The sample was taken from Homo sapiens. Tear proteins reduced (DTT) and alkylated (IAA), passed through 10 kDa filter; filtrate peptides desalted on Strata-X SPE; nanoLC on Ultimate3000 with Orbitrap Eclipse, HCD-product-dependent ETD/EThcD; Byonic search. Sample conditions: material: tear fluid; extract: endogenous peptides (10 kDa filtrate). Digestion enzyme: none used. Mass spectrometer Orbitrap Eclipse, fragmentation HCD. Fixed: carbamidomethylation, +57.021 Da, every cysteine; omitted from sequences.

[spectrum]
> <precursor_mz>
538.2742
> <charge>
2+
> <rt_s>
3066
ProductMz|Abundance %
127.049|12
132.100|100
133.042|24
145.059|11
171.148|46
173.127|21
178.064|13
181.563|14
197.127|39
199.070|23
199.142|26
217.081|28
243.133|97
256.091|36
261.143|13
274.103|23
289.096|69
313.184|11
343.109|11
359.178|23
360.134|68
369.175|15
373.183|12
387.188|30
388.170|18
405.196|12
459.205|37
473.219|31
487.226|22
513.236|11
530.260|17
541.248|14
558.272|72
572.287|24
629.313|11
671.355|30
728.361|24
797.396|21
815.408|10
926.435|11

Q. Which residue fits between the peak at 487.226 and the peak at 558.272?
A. Measured gap 71.046 versus residue mass 71.037: a match to alanine (A).

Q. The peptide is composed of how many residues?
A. It has 10 residues.

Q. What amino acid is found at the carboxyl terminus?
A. The residue is leucine or isoleucine (L/I).

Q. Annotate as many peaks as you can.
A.
m/z 127.049: int(GS-H2O)
m/z 132.100: y1
m/z 133.042: immonium C(cam)
m/z 145.059: int(GS)
m/z 171.148: a2
m/z 199.070: int(SE-H2O)
m/z 199.142: b2
m/z 217.081: int(SE)
m/z 243.133: y2-H2O
m/z 256.091: int(GSE-H2O)
m/z 261.143: y2
m/z 274.103: int(GSE)
m/z 289.096: int(CQ)
m/z 313.184: int(QAL)
m/z 359.178: b3
m/z 360.134: int(CQA)
m/z 387.188: y4-H2O
m/z 405.196: y4
m/z 473.219: int(CQAL)
m/z 487.226: b4
m/z 541.248: b5-NH3
m/z 558.272: b5
m/z 671.355: b6
m/z 797.396: b8-H2O
m/z 815.408: b8
m/z 926.435: b9-H2O

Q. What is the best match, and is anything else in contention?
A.
- VVCQALGSEI | 99%

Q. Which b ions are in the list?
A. b2, b3, b4, b5, b6 and b8.